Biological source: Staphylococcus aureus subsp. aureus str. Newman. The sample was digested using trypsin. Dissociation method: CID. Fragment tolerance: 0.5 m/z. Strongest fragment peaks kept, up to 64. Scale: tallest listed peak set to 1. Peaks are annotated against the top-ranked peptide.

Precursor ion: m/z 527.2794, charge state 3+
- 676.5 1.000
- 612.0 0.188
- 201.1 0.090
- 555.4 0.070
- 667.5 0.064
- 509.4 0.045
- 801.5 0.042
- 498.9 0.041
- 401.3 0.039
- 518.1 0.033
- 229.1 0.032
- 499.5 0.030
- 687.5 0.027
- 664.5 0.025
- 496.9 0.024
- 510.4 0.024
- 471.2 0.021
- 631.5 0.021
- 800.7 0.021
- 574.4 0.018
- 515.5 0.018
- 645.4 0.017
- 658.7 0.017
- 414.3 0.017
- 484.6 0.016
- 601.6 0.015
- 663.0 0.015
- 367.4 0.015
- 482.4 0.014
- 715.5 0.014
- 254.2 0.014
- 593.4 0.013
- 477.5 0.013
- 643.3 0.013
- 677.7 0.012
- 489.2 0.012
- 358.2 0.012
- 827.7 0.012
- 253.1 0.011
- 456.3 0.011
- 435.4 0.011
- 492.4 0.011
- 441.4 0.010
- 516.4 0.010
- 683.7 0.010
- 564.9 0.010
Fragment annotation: 667.5 = y5; 498.9 = y8²⁺; 555.4 = y9²⁺; 612.0 = y10²⁺; 676.5 = y11²⁺; 229.1 = b2; 471.2 = b4; 201.1 = a2
First choice: DIELLDTLYDKNK 0.99
Modifications: none
Precursor mass error: +1.4 ppm
Bond coverage: 5 of 12
From protein: TelA-like protein SAV1406 (SAV1406, P60107)
Protein positions: 154-166